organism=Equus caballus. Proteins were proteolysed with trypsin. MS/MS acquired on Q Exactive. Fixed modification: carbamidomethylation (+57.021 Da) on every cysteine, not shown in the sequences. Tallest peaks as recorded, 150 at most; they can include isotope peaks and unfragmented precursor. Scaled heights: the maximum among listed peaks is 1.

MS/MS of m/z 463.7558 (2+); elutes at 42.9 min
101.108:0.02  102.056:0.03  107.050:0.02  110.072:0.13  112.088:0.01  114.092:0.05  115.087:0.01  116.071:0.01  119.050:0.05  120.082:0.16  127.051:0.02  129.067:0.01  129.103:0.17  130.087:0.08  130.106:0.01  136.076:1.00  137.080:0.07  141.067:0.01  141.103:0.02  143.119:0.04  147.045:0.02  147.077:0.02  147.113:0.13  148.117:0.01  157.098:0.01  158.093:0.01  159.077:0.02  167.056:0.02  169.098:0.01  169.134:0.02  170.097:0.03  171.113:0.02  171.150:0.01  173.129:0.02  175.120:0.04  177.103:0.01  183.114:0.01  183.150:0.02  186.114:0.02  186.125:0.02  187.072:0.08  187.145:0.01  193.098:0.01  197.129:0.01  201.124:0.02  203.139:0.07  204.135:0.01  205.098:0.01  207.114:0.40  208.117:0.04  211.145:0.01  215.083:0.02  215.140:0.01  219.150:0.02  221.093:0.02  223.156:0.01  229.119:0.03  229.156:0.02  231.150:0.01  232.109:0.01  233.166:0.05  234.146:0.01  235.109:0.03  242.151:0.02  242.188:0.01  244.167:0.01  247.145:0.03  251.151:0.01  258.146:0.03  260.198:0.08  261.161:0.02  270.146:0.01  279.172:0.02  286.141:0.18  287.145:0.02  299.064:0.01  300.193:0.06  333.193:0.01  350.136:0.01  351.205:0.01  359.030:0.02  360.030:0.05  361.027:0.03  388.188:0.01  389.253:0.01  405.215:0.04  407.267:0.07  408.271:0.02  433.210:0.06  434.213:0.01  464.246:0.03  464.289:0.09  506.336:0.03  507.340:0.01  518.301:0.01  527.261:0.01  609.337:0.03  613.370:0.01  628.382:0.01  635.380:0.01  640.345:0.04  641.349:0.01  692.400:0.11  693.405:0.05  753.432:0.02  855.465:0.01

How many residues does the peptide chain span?
Number of residues: 8.

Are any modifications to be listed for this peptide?
None to report.

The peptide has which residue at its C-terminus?
K = lysine.

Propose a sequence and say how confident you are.
AYGEVFIK (99%)

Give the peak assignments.
101.108 K immonium
102.056 E immonium
120.082 F immonium
129.103 y1-H2O
130.087 y1-NH3
130.106 y1-H2O iso1
136.076 Y immonium
137.080 Y immonium iso1
147.113 y1
148.117 y1 iso1
159.077 internal-GE-CO
187.072 internal-GE
193.098 internal-YG-CO
201.124 internal-EV-CO
207.114 a2
208.117 a2 iso1
219.150 internal-VF-CO
221.093 internal-YG
229.119 internal-EV
233.166 internal-FI-CO
235.109 b2
242.188 y2-H2O
247.145 internal-VF
260.198 y2
261.161 internal-FI
286.141 internal-GEV
287.145 internal-GEV iso1
350.136 internal-YGE
389.253 y3-H2O
407.267 y3
408.271 y3 iso1
433.210 internal-GEVF
434.213 internal-GEVF iso1
506.336 y4
507.340 y4 iso1
635.380 y5
692.400 y6
693.405 y6 iso1
855.465 y7

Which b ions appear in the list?
b2.